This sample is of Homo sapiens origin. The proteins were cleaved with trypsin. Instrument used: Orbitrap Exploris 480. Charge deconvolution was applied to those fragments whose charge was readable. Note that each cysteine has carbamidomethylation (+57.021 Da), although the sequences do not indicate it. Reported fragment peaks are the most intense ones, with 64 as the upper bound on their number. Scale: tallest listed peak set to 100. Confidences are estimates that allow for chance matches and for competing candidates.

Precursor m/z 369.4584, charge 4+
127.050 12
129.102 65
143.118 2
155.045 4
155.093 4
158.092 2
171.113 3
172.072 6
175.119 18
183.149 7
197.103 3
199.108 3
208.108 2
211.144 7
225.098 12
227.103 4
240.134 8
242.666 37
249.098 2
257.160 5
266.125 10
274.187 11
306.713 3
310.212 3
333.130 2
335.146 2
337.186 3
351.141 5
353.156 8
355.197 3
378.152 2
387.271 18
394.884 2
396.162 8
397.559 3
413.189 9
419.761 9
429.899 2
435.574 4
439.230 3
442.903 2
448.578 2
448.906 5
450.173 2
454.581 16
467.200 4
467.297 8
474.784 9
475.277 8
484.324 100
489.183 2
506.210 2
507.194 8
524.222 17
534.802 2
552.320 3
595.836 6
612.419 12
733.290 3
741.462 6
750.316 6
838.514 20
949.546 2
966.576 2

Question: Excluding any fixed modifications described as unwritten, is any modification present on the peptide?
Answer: None to report.

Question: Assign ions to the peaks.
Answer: 175.119 [y1], 274.187 [y2], 387.271 [y3], 484.324 [y4], 242.666 [y4++], 612.419 [y5], 306.713 [y5++], 741.462 [y6], 838.514 [y7], 419.761 [y7++], 966.576 [y8], 552.320 [y9++], 595.836 [y10++], 397.559 [y10+++], 435.574 [y11+++], 454.581 [y12+++], 171.113 [b2], 158.092 [y1-NH3], 467.297 [y4-NH3], 949.546 [y8-NH3], 474.784 [y8-H2O++], 475.277 [y8-NH3++], 143.118 [a2], 257.160 [a3], 172.072 [int. GN], 183.149 [int. PL-CO], 197.103 [int. SH-CO], 199.108 [int. PE-CO], 211.144 [int. PL], 225.098 [int. SH], 227.103 [int. PE], 266.125 [int. HQ], 310.212 [int. PLV], 335.146 [int. SHQ-H2O], 337.186 [int. PEK-H2O], 353.156 [int. SHQ], 355.197 [int. PEK], 396.162 [int. GNSH], 467.200 [int. NSHQ]

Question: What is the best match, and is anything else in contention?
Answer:
1) LGNSHQPEKPLVR: confident, 99%

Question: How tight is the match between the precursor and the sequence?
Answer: The deviation from the calculated m/z of 369.4586 is -0.5 ppm.